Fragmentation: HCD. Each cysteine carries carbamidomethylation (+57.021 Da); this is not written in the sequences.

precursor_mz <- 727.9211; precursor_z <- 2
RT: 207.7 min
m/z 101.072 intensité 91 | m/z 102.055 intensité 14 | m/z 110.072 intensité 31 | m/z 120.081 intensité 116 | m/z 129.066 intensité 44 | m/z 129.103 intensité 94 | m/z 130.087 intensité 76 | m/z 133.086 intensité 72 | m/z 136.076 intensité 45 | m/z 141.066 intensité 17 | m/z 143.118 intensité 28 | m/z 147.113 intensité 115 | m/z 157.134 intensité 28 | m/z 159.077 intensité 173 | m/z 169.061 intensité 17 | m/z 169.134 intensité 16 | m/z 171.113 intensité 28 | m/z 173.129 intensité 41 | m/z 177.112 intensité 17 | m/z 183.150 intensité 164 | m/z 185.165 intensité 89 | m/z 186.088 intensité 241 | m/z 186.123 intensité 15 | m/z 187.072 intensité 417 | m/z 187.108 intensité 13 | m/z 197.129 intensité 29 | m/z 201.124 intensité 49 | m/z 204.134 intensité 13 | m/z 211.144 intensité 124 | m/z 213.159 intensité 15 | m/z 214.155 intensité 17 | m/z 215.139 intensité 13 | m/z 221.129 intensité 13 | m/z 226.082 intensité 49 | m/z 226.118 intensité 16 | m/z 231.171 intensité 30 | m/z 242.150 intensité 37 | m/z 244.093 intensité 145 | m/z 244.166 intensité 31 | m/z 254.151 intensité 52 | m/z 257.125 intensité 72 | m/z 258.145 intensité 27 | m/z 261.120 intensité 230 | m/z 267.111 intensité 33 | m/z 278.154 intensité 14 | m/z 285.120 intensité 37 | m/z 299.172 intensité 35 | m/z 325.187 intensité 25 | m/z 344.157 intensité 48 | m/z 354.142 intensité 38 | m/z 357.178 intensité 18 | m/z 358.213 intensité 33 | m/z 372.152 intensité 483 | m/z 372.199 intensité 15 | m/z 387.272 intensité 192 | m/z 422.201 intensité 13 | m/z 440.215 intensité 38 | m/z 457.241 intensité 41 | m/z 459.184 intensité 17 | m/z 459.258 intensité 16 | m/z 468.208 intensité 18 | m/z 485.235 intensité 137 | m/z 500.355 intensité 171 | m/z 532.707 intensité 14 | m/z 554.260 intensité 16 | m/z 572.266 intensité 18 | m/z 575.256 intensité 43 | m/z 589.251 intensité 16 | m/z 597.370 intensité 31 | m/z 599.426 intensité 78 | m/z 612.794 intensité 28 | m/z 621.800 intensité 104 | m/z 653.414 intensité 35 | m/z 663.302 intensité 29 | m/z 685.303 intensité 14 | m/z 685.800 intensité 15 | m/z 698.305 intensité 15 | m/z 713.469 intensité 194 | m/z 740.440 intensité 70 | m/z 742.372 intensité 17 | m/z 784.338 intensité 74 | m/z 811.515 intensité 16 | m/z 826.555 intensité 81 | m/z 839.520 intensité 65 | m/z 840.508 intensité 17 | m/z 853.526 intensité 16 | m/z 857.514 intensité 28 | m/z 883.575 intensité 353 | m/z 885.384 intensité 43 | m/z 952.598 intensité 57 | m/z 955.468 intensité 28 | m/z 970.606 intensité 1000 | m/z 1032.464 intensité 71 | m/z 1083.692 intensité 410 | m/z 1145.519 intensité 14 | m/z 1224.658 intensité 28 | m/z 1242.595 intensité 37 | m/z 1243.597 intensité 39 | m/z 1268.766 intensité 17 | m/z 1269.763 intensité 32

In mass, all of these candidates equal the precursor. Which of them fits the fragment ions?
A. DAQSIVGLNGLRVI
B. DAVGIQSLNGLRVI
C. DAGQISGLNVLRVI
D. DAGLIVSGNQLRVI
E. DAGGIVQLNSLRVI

Answer: C
Matched b and y ions per candidate: 7 for A, 7 for B, 17 for C, 9 for D and 8 for E.

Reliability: 0.99
Peaks accounted for: 101.072 is imm Q | 129.066 is int. AG | 143.118 is int. GL-CO | 159.077 is a2 | 169.061 is b2-H2O | 171.113 is int. GL | 173.129 is int. IS-CO | 186.088 is int. GQ | 187.072 is b2 | 201.124 is int. IS | 213.159 is y2-H2O | 214.155 is int. QI-CO | 226.082 is b3-H2O | 231.171 is y2 | 242.150 is int. QI | 244.093 is b3 | 257.125 is int. AGQ | 258.145 is int. ISG | 299.172 is int. GQI | 344.157 is a4 | 354.142 is b4-H2O | 372.152 is b4 | 387.272 is y3 | 457.241 is a5 | 468.208 is b5-NH3 | 485.235 is b5 | 500.355 is y4 | 554.260 is b6-H2O | 572.266 is b6 | 597.370 is y11-H2O^2 | 599.426 is y5 | 713.469 is y6 | 742.372 is b8 | 826.555 is y7 | 883.575 is y8 | 952.598 is y9-H2O | 970.606 is y9 | 1083.692 is y10 | 1224.658 is b12 | 1268.766 is y12